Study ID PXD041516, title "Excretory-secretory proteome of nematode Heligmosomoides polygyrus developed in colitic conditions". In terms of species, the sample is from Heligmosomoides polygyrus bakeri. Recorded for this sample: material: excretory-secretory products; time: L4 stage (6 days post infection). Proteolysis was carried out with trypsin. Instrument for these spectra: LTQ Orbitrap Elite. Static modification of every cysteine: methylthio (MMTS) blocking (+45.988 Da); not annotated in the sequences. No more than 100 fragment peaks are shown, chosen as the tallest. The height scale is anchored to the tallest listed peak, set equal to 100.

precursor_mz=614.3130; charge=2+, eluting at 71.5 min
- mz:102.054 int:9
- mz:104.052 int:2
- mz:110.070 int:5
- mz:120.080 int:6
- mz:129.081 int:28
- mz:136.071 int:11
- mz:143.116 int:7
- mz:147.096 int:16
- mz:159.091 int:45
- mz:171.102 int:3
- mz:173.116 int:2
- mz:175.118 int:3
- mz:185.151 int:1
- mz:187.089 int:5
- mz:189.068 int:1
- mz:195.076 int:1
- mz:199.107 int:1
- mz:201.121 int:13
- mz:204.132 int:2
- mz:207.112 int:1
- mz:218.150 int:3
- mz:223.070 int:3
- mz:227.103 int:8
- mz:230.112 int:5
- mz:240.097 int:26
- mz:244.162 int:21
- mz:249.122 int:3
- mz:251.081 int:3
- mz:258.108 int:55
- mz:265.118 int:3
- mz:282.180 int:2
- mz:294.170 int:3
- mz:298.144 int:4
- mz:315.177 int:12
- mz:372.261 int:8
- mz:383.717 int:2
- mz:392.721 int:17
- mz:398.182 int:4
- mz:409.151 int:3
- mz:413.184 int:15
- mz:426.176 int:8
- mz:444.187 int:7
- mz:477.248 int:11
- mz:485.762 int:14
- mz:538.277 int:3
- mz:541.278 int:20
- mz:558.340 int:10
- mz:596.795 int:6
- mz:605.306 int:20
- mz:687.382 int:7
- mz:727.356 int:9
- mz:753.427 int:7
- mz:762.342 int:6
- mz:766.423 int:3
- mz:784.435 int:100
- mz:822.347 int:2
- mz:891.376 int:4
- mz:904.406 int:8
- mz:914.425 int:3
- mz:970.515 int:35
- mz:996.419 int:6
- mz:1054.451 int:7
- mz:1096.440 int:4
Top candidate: EQWPEWKPK
Confidence: confident
Molecular formula: C59H82N14O15; Theoretical neutral mass: 1226.6084 Da; Share of listed intensity explained: 68%; Cleavages seen: 6 of 8; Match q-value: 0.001; Taxon: Heligmosomoides polygyrus; Measured neutral mass: 1226.611 Da; Residues whose order the peaks leave open: E1-Q2, P8-K9
Peak assignments: 102.054: a1, 159.091: imm(W), 199.107: int PE-CO, 227.103: int PE, 230.112: a2, 240.097: b2-H2O, 244.162: y2, 258.108: b2, 372.261: y3, 383.717: y6-H2O(2+), 392.721: y6(2+), 413.184: int WPE, 426.176: b3-H2O, 444.187: b3, 477.248: y7-NH3(2+), 485.762: y7(2+), 541.278: y8-NH3(2+), 558.340: y4, 605.306: prec-H2O(2+), 687.382: y5, 766.423: y6-H2O, 784.435: y6, 970.515: y7